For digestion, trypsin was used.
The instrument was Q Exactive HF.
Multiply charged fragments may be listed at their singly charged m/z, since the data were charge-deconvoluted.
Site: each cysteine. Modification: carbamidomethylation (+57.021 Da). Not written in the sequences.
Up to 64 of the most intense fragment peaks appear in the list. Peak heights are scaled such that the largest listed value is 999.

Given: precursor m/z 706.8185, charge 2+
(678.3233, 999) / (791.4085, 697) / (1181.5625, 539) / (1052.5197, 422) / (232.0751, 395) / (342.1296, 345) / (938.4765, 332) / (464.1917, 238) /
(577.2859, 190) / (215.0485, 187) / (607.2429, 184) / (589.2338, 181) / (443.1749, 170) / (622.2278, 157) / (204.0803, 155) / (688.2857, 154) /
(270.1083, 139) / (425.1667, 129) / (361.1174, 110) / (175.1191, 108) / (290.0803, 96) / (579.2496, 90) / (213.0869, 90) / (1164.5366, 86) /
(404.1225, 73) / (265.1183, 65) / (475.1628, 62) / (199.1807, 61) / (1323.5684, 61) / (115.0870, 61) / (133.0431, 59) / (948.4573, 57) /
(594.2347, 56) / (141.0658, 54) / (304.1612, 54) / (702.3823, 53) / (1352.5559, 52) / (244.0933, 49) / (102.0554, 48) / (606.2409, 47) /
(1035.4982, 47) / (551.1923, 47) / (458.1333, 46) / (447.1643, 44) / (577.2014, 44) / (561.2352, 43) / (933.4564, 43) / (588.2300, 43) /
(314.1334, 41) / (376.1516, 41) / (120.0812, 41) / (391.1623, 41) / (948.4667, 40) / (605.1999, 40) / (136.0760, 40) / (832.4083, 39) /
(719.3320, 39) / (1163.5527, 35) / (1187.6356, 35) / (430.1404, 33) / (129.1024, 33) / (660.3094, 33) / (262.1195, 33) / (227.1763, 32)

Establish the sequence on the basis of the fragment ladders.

Neutral precursor mass: 1411.622 Da, from m/z 706.8185 at charge 2+.

y series, C-terminal residue first, counted from water plus a proton (19.018):
y1 175.1191: +156.1013 = R
y2 304.1612: +129.0421 = E
y3 464.1917: +160.0305 = C(+57.02)
y5 678.3233: +214.1316 = maybe L/I + T; order not shown
y6 791.4085: +113.0852 = L/I
y7 938.4765: +147.0680 = F
y8 1052.5197: +114.0432 = N
y9 1181.5625: +129.0428 = E
MH+ - last y ion: 231.07 = maybe A + C(+57.02); order not shown

b-ion ladder, read starting at the N-terminus, from a single proton (1.007):
b2 232.0751: +231.0678 = maybe A + C(+57.02); order not shown
b3 361.1174: +129.0423 = E
b4 475.1628: +114.0454 = N
b5 622.2278: +147.0650 = F

These steps get as far as [231.0678]ENFL[214.1316]CER, leaving the gaps open. Read L as L or I.

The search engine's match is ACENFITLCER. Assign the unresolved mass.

The gap of 231.0678 is AC[+57.0215], calculated 231.068.
The gap of 214.1316 is TL, calculated 214.132.
Its calculated mass is 1411.622 Da, and the precursor gives 1411.622.

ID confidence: 0.99
Identified fragments: y5 = 678.32; y6 = 791.41; y9 = 1181.56; y8 = 1052.52; b2 = 232.08; y7 = 938.48; y3 = 464.19; b5 = 622.23; a2 = 204.08; b3 = 361.12; y1 = 175.12; internal CE = 290.08; y9-NH3 = 1164.54; internal CEN = 404.12; b4 = 475.16; C(cam) immonium = 133.04; a5 = 594.23; y2 = 304.16; internal EN = 244.09; E immonium = 102.06; y8-NH3 = 1035.50; internal CENF = 551.19; b4-NH3 = 458.13; y3-NH3 = 447.16; F immonium = 120.08; internal ENF = 391.16; b5-NH3 = 605.20; y9-H2O = 1163.55; y5-H2O = 660.31; internal NF = 262.12